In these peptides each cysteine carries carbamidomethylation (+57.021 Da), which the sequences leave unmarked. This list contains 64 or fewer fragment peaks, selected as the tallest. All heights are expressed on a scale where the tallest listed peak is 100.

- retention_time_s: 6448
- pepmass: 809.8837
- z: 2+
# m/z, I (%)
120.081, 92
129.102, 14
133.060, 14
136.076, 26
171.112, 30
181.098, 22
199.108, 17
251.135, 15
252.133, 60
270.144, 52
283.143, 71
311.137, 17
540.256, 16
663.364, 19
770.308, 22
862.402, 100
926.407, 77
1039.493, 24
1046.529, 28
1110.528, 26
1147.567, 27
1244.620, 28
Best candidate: YFPTALGVDDFM[+15.9949]AR (confidence 90%)
Modifications: oxidation on M12 | Theoretical neutral mass: 1617.7497 Da | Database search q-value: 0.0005 | Source protein: Low-CO2 inducible protein LCIC (LciC, Q75NZ1) | Protein positions: 84-97 | Measured neutral mass: 1617.753 Da
Ions assigned:
m/z 120.081: imm(F)
m/z 136.076: imm(Y)
m/z 171.112: internal LG
m/z 181.098: internal PT-H2O
m/z 199.108: internal PT
m/z 252.133: internal PTA-H2O
m/z 270.144: internal PTA
m/z 283.143: a2
m/z 311.137: b2
m/z 540.256: y4
m/z 770.308: y6
m/z 862.402: y8-CH4SO
m/z 926.407: y8
m/z 1039.493: y9
m/z 1046.529: y10-CH4SO
m/z 1110.528: y10
m/z 1147.567: y11-CH4SO
m/z 1244.620: y12-CH4SO

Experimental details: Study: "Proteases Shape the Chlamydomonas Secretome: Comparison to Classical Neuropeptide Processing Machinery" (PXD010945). Source organism: Chlamydomonas reinhardtii. Experimental condition: material: soluble secretome of mating gametes; extract: SDS-PAGE gel slice, tryptic digest. Digestion was done with trypsin. Acquired on Orbitrap Fusion.